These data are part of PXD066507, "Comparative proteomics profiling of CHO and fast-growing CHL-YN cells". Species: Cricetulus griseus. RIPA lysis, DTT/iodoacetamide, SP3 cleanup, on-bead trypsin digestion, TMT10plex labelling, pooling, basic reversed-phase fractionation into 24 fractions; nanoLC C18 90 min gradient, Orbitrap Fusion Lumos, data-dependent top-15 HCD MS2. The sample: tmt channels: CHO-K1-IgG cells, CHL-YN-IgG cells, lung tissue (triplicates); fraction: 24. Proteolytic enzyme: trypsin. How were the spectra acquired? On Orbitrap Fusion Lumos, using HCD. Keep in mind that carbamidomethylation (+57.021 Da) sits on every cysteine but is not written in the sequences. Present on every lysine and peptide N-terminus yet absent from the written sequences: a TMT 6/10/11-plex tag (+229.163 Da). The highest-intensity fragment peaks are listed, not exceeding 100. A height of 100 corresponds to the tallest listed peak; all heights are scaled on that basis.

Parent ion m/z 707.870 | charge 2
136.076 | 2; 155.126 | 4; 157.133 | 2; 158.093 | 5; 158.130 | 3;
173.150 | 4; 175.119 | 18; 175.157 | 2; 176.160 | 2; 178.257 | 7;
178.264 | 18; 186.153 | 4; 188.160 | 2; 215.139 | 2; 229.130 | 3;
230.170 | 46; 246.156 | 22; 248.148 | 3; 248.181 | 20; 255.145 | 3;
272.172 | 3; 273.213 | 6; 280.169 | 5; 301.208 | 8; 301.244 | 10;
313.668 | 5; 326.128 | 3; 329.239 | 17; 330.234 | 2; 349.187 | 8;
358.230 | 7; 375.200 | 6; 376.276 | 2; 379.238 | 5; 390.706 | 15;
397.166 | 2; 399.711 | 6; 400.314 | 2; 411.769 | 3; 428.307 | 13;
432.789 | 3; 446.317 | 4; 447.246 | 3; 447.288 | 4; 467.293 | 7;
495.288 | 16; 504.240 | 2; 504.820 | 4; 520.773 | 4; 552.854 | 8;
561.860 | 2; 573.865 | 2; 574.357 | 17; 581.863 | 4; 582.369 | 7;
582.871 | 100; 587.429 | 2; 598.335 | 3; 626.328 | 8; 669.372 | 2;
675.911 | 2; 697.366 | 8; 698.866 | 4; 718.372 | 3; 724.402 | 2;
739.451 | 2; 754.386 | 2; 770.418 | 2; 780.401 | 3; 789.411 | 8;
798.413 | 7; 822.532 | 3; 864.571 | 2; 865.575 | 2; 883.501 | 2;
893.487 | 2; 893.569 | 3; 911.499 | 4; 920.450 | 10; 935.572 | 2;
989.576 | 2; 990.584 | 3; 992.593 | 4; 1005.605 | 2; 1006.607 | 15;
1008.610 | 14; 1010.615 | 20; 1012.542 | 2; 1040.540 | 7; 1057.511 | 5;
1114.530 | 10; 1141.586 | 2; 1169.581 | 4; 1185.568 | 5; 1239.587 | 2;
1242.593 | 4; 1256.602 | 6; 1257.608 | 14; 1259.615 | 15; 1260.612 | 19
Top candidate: AGHMATLEEAR 0.99
Mods: only the fixed ones
Matched intensity: 39%
Bond coverage: 10 of 10
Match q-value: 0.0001
Precursor neutral mass: 1413.725 Da
Order not fixed by the main ion series: none
Fragment annotation:
- y1-NH3+, 158.093
- y1+, 175.119
- y2-NH3+, 229.130
- cleaved tag, 230.170
- y2+, 246.156
- a1+, 273.213
- b1+, 301.208
- int(GHM), 326.128
- a2+, 330.234
- b5++, 349.187
- b2+, 358.230
- y3+, 375.200
- b6-H2O++, 390.706
- int(GHMA), 397.166
- b6++, 399.711
- b7-H2O++, 447.246
- a3+, 467.293
- b3+, 495.288
- y4+, 504.240
- b8++, 520.773
- a4+, 598.335
- b4+, 626.328
- a5+, 669.372
- b5+, 697.366
- p-H2O++, 698.866
- y6+, 718.372
- a6+, 770.418
- b6-H2O+, 780.401
- y7+, 789.411
- b6+, 798.413
- a7+, 883.501
- b7-H2O+, 893.487
- b7+, 911.499
- y8+, 920.450
- a8+, 1012.542
- b8+, 1040.540
- y9+, 1057.511
- y10+, 1114.530
- a9+, 1141.586
- b9+, 1169.581